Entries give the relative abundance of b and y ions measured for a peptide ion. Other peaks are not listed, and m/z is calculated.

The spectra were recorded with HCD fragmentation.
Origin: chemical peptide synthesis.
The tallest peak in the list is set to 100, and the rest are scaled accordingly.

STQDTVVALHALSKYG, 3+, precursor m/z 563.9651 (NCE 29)
189.087 = 69 b2 / 239.103 = 39 y2 / 317.146 = 6 b3 / 367.198 = 15 y3 / 388.208 = 35 y7(2+) / 432.173 = 10 b4 / 444.751 = 8 y8(2+) / 454.230 = 13 y4 / 480.269 = 39 y9(2+) / 529.803 = 82 y10(2+)
567.314 = 12 y5 / 579.338 = 33 y11(2+) / 629.861 = 54 y12(2+) / 638.351 = 29 y6 / 687.375 = 100 y13(2+) / 751.404 = 74 y14(2+) / 775.410 = 25 y7 / 888.494 = 17 y8 / 959.531 = 27 y9 / 1058.599 = 23 y10
1157.668 = 7 y11

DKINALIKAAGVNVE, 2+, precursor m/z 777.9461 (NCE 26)
148.060 = 8 y1 / 244.129 = 50 b2 / 247.129 = 28 y2 / 357.213 = 45 b3 / 361.172 = 31 y3 / 460.240 = 4 y4 / 471.256 = 14 b4 / 517.262 = 9 y5 / 519.819 = 2 b10(2+) / 542.293 = 26 b5
548.330 = 2 b11(2+) / 588.299 = 8 y6 / 597.864 = 13 b12(2+) / 654.885 = 86 b13(2+) / 655.377 = 73 b6 / 656.385 = 8 y13(2+) / 659.336 = 11 y7 / 704.420 = 100 b14(2+) / 720.433 = 12 y14(2+) / 768.461 = 61 b7
787.431 = 42 y8 / 896.556 = 9 b8 / 900.515 = 27 y9 / 967.594 = 12 b9 / 1013.599 = 19 y10 / 1038.631 = 19 b10 / 1084.636 = 12 y11 / 1095.652 = 5 b11 / 1194.720 = 27 b12 / 1198.679 = 28 y12
1308.763 = 8 b13 / 1311.763 = 16 y13 / 1407.832 = 1 b14

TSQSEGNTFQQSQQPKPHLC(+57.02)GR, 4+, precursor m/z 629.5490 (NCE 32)
175.119 = 18 y1 / 189.087 = 45 b2 / 232.140 = 8 y2 / 317.146 = 5 b3 / 370.187 = 16 y6(2+) / 392.171 = 18 y3 / 404.178 = 12 b4 / 436.559 = 5 y11(3+) / 482.761 = 44 y8(2+) / 505.255 = 23 y4
533.220 = 6 b5 / 546.790 = 7 y9(2+) / 570.955 = 11 y14(3+) / 604.637 = 6 y15(3+) / 610.819 = 12 y10(2+) / 654.336 = 100 y11(2+) / 704.285 = 9 b7 / 718.365 = 90 y12(2+) / 739.367 = 79 y6 / 776.370 = 13 y20(3+)
782.394 = 90 y13(2+) / 805.332 = 19 b8 / 855.928 = 33 y14(2+) / 906.452 = 17 y15(2+) / 964.515 = 39 y8 / 991.984 = 13 y17(2+)

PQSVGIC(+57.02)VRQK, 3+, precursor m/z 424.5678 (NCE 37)
147.113 = 32 y1 / 226.119 = 100 b2 / 265.674 = 2 y4(2+) / 275.171 = 13 y2 / 313.151 = 40 b3 / 345.689 = 10 y5(2+) / 412.219 = 7 b4 / 430.742 = 4 y7(2+) / 431.272 = 39 y3 / 469.241 = 15 b5
480.276 = 3 y8(2+) / 530.341 = 53 y4 / 582.325 = 6 b6 / 690.372 = 71 y5 / 803.456 = 7 y6 / 860.477 = 26 y7 / 959.545 = 3 y8

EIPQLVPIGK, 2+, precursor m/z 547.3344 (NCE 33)
147.113 = 4 y1 / 204.134 = 14 y2 / 243.134 = 4 b2 / 317.218 = 2 y3 / 377.745 = 1 y7(2+) / 414.271 = 53 y4 / 426.271 = 100 y8(2+) / 468.245 = 1 b4 / 513.340 = 10 y5 / 626.424 = 28 y6
754.482 = 12 y7 / 851.535 = 22 y8

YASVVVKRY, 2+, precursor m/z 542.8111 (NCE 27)
182.081 = 19 y1 / 235.108 = 53 b2 / 283.176 = 1 y4(2+) / 322.140 = 29 b3 / 332.711 = 11 y5(2+) / 338.182 = 9 y2 / 382.245 = 11 y6(2+) / 421.208 = 9 b4 / 425.761 = 100 y7(2+) / 452.274 = 17 b8(2+)
461.279 = 72 y8(2+) / 466.277 = 23 y3 / 520.277 = 6 b5 / 565.346 = 55 y4 / 619.345 = 1 b6 / 664.414 = 95 y5 / 763.482 = 27 y6 / 850.515 = 95 y7 / 921.552 = 19 y8

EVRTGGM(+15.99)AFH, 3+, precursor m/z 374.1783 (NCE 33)
156.077 = 100 y1 / 229.118 = 12 b2 / 303.145 = 21 y2 / 374.176 = 17 b7(2+) / 374.182 = 17 y3 / 446.708 = 2 y8(2+) / 496.243 = 1 y9(2+) / 521.218 = 2 y4 / 578.239 = 1 y5 / 600.310 = 5 b6

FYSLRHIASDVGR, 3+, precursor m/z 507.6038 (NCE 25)
175.119 = 1 y1 / 232.140 = 1 y2 / 311.139 = 6 b2 / 331.209 = 9 y3 / 359.198 = 2 y7(2+) / 398.171 = 1 b3 / 402.711 = 8 b6(2+) / 427.728 = 1 y8(2+) / 446.236 = 2 y4 / 459.253 = 11 b7(2+)
494.772 = 10 b8(2+) / 505.778 = 2 y9(2+) / 533.268 = 12 y5 / 538.288 = 2 b9(2+) / 562.320 = 7 y10(2+) / 595.801 = 6 b10(2+) / 604.305 = 21 y6 / 605.836 = 100 y11(2+) / 667.356 = 2 b5 / 687.368 = 32 y12(2+)
717.389 = 3 y7 / 804.415 = 14 b6

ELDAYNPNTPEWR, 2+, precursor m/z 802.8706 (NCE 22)
175.119 = 5 y1 / 243.134 = 4 b2 / 358.161 = 10 b3 / 361.198 = 6 y2 / 401.696 = 1 y6(2+) / 429.198 = 15 b4 / 450.222 = 3 y7(2+) / 490.241 = 1 y3 / 507.244 = 4 y8(2+) / 587.294 = 47 y4
588.775 = 2 y9(2+) / 592.261 = 18 b5 / 624.294 = 1 y10(2+) / 681.807 = 3 y11(2+) / 688.341 = 7 y5 / 706.304 = 23 b6 / 738.349 = 1 y12(2+) / 802.384 = 16 y6 / 803.357 = 46 b7 / 899.437 = 100 y7
917.400 = 1 b8 / 1013.480 = 44 y8 / 1018.448 = 9 b9 / 1115.500 = 1 b10 / 1176.543 = 16 y9 / 1244.543 = 1 b11 / 1247.580 = 4 y10 / 1362.607 = 6 y11 / 1430.622 = 1 b12

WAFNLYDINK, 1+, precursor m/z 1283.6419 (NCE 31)
258.124 = 20 b2 / 261.156 = 28 y2 / 374.240 = 26 y3 / 405.192 = 13 b3 / 489.267 = 85 y4 / 519.235 = 21 b4 / 632.319 = 52 b5 / 652.330 = 100 y5 / 765.414 = 34 y6 / 795.382 = 16 b6
879.457 = 26 y7 / 910.409 = 49 b7 / 1023.493 = 14 b8 / 1026.526 = 16 y8

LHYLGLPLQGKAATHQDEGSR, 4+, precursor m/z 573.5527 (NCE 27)
175.119 = 2 y1 / 251.150 = 99 b2 / 262.151 = 1 y2 / 319.172 = 4 y3 / 346.154 = 4 y6(2+) / 349.205 = 1 b6(2+) / 397.732 = 13 b7(2+) / 400.530 = 2 y11(3+) / 414.214 = 33 b3 / 414.683 = 6 y7(2+)
419.537 = 4 y12(3+) / 448.215 = 10 y4 / 454.274 = 2 b8(2+) / 462.224 = 6 y13(3+) / 465.207 = 2 y8(2+) / 499.918 = 1 y14(3+) / 500.726 = 2 y9(2+) / 518.303 = 2 b9(2+) / 527.298 = 8 b4 / 532.269 = 68 y15(3+)
534.303 = 3 b15(3+) / 536.244 = 13 y10(2+) / 563.242 = 17 y5 / 569.964 = 11 y16(3+) / 576.990 = 6 b16(3+) / 584.319 = 11 b5 / 588.971 = 36 y17(3+) / 600.292 = 5 y11(2+) / 615.332 = 4 b17(3+) / 626.666 = 40 y18(3+)
628.803 = 39 y12(2+) / 681.020 = 100 y19(3+) / 691.301 = 14 y6 / 692.832 = 24 y13(2+) / 697.403 = 37 b6 / 726.707 = 3 y20(3+) / 732.422 = 1 b14(2+) / 749.374 = 10 y14(2+) / 794.456 = 1 b7 / 797.900 = 87 y15(2+)
800.952 = 3 b15(2+) / 828.359 = 3 y7 / 854.442 = 2 y16(2+) / 882.953 = 32 y17(2+) / 907.540 = 5 b8 / 929.407 = 2 y8 / 939.495 = 2 y18(2+) / 1000.444 = 2 y9 / 1035.599 = 2 b9 / 1071.481 = 3 y10
1256.598 = 1 y12

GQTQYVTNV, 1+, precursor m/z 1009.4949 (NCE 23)
186.087 = 5 b2 / 287.135 = 4 b3 / 333.177 = 6 y3 / 415.194 = 6 b4 / 432.245 = 4 y4 / 578.257 = 45 b5 / 595.309 = 20 y5 / 677.325 = 100 b6 / 723.367 = 12 y6 / 778.373 = 36 b7
824.415 = 11 y7 / 892.416 = 23 b8

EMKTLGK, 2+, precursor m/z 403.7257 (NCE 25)
147.113 = 82 y1 / 204.134 = 65 y2 / 273.684 = 15 y5(2+) / 317.218 = 29 y3 / 339.204 = 41 y6(2+) / 418.266 = 100 y4 / 546.361 = 68 y5 / 660.339 = 18 b6

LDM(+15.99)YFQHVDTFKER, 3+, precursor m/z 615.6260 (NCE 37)
175.119 = 46 y1 / 229.118 = 25 b2 / 290.166 = 1 y4(2+) / 304.162 = 13 y2 / 340.690 = 4 y5(2+) / 376.154 = 15 b3 / 398.203 = 4 y6(2+) / 432.257 = 19 y3 / 447.738 = 4 y7(2+) / 516.267 = 44 y8(2+)
579.325 = 20 y4 / 653.831 = 20 y10(2+) / 680.373 = 72 y5 / 686.285 = 2 b5 / 735.362 = 21 y11(2+) / 795.400 = 100 y6 / 808.880 = 5 y12(2+) / 814.344 = 2 b6 / 835.880 = 1 b13(2+) / 866.393 = 6 y13(2+)
894.468 = 69 y7 / 1031.527 = 60 y8 / 1159.585 = 17 y9 / 1306.654 = 10 y10 / 1469.717 = 3 y11